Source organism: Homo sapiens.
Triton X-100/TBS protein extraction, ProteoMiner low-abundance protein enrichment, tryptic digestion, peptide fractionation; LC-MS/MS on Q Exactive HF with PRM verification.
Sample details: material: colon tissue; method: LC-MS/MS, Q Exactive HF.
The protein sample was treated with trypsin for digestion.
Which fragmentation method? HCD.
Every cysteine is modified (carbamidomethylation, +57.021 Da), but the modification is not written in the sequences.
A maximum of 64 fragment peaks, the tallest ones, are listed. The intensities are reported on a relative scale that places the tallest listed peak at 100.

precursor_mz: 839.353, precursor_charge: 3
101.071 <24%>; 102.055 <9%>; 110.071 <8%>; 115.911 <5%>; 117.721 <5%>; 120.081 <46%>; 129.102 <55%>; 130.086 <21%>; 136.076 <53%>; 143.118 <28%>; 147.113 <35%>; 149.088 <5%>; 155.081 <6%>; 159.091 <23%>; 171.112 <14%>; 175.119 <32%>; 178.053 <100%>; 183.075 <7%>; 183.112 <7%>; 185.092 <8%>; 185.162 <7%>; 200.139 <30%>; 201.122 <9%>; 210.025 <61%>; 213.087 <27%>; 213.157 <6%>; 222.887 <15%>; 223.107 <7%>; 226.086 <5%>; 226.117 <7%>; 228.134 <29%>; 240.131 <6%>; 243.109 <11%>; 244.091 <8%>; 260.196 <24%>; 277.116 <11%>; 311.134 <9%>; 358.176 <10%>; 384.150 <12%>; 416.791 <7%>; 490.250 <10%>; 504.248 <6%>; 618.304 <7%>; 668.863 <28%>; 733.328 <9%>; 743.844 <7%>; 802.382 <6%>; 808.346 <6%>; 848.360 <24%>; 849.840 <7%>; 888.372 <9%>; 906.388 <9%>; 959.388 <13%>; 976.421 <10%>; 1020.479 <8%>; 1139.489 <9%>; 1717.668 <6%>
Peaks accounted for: y1 +K at 147.113, y2 +L at 260.196, y4 +DD at 490.250, y5 +Q at 618.304, y6 +D at 733.328, y7 +D at 848.360, y8 +Q at 976.421, y9 +Y at 1139.489, b2 +QV at 228.134, b4 +FE at 504.248, b8 at 906.388, y1-H2O at 129.102, y1-NH3 at 130.086, y8-NH3 at 959.388, b3-NH3 at 358.176, b8-H2O at 888.372, a1 at 101.071, a2 at 200.139, internal-PDGN at 384.150, imm. E at 102.055, imm. F at 120.081, imm. Y at 136.076
Call: QVFESDEAPDGNSYQDDQDDLK at M+1
Probability: 90%
Next best: none in contention
Calculated monoisotopic mass: 2514.0307 Da
Matched intensity: 47%
Species: Homo sapiens
Precursor neutral mass: 2515.037 Da (M+1 peak)
Residues whose order the peaks leave open: Q1-V2, F3-E4, S5-A8, P9-S13